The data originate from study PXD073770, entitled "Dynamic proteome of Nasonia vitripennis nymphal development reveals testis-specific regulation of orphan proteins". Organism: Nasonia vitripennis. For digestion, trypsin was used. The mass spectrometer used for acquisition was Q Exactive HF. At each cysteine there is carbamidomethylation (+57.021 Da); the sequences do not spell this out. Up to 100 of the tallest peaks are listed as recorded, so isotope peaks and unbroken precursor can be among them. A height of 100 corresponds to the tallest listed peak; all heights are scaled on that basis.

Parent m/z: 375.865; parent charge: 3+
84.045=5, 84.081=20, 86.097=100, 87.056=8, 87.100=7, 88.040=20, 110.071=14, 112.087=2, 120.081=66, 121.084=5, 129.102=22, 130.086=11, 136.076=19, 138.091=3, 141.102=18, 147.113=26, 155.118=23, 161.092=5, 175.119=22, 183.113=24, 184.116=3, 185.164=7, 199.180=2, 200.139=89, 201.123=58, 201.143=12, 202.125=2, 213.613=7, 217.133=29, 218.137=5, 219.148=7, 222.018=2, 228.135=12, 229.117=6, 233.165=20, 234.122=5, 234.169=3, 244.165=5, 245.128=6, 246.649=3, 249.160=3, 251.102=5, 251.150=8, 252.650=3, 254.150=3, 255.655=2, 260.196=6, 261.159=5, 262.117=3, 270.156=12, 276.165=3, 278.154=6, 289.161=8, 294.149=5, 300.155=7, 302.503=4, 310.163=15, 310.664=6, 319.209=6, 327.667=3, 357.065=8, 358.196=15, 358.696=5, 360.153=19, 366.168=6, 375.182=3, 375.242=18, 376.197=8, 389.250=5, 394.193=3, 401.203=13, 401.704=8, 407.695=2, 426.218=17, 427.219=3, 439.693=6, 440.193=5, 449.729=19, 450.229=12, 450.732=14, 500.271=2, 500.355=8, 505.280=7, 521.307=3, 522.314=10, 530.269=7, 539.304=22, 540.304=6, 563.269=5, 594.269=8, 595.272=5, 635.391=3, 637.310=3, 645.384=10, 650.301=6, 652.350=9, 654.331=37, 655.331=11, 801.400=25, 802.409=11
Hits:
  NLPFDIHNR, probability 0.99
Formula: C50H76N16O14 | Matched intensity: 60% | Bond coverage: 7 of 8 | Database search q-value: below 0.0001 | Protein match: Cytochrome c oxidase subunit 7C, mitochondrial (A0A7M7TB82) | Location: 36-44 | Species: Nasonia vitripennis | Observed mass: 1124.573 Da
Annotation:
y1: 175.12
y2: 289.16
y3: 426.22
y3^2: 213.61
y4: 539.30
y4^2: 270.16
y5: 654.33
y5^2: 327.67
y6: 801.40
y6^2: 401.20
y7^2: 449.73
y7^3: 300.16
b2: 228.14
y5-17: 637.31
a1: 87.06
a2: 200.14
internal DI-28: 201.12
internal PF-28: 217.13
internal DI: 229.12
internal PF: 245.13
internal IH: 251.15
internal PFD: 360.15
immonium L/I: 86.10
immonium D: 88.04
immonium H: 110.07
immonium R-17: 112.09
immonium F: 120.08
immonium L/I iso1: 87.10
immonium F iso1: 121.08
a2 iso1: 201.14
internal DI-28 iso1: 202.13
internal PF-28 iso1: 218.14
y6^2 iso1: 401.70
y3 iso1: 427.22
y7^2 iso1: 450.23
y4 iso1: 540.30
y5 iso1: 655.33
y6 iso1: 802.41